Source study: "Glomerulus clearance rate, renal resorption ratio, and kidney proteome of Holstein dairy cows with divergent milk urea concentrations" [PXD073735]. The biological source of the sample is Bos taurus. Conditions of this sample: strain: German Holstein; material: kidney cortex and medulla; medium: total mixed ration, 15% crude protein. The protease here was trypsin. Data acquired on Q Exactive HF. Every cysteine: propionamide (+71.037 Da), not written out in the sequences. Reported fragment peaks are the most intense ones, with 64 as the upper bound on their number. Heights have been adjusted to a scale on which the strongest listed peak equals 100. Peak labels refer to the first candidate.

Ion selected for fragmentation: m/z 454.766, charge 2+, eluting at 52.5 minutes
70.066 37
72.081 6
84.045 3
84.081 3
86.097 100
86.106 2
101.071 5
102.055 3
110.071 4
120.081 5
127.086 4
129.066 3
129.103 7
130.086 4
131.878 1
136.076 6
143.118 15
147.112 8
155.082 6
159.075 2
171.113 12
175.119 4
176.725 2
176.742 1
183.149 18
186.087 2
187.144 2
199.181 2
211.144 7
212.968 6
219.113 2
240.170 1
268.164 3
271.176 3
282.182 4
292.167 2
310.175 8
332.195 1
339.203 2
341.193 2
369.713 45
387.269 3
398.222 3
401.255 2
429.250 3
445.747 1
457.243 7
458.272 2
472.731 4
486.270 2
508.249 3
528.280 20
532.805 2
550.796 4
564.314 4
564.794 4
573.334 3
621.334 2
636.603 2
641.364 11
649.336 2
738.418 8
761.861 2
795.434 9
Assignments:
y1	147.112
y2	310.175
y3	457.243
y4	528.280
y5	641.364
y6	738.418
y6^2	369.713
y7	795.434
y7^2	398.222
b2	171.113
b3	268.164
y1-H2O	129.103
y1-NH3	130.086
y2-H2O	292.167
a2	143.118
a3	240.170
int(GP-CO)	127.086
int(GP)	155.082
int(PL-CO)	183.149
int(PL)	211.144
int(AF)	219.113
int(PLA)	282.182
int(LAF)	332.195
int(GPLA)	339.203
int(PLAF)	429.250
P immonium	70.066
K-NH3 immonium	84.081
L/I immonium	86.097
F immonium	120.081
Y immonium	136.076
Potential peptides:
1. LGPLAFYK, 99%
Modifications: none | Molecular formula: C46H69N9O10 | Explained intensity: 80% | Protein match: Mitochondrial dicarboxylate carrier (SLC25A10, A0AAA9TQD3)